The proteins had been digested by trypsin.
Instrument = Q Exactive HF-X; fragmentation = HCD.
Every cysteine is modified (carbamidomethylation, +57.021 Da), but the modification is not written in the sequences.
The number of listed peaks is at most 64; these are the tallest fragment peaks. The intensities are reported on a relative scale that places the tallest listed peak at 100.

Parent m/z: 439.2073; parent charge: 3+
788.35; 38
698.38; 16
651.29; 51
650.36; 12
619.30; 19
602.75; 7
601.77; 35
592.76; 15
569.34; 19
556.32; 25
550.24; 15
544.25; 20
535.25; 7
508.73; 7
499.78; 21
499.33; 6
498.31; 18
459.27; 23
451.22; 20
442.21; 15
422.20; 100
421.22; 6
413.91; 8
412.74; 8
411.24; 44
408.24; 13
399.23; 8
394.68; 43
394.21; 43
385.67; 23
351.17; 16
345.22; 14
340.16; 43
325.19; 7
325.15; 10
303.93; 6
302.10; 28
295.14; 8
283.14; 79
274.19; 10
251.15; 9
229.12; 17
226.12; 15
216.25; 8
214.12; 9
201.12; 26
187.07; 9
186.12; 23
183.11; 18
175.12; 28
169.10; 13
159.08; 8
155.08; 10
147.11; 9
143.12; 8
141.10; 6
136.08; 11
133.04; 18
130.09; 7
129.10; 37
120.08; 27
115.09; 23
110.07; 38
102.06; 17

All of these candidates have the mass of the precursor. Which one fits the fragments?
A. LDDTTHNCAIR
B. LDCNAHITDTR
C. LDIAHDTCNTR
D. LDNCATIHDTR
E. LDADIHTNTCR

Answer: E

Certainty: 0.99
Peak annotations: 651.29: y5, 394.68: y6++, 110.07: imm. H, 788.35: y6, 601.77: y10++, 302.10: internal DAD, 175.12: y1, 201.12: a2, 385.67: y6-H2O++, 451.22: y7++, 544.25: y9++, 133.04: imm. C(cam), 229.12: b2, 550.24: y4, 442.21: y7-H2O++, 592.76: y10-H2O++, 535.25: y9-H2O++, 508.73: y8++
Apparently also in the isolation window: ERIVAECNAVR, 3+, precursor 439.56. Ions: 274.19: y2, 345.22: y3, 399.23: b3, 459.27: y4, 498.31: b4, 569.34: b5, 619.30: y5, 698.38: b6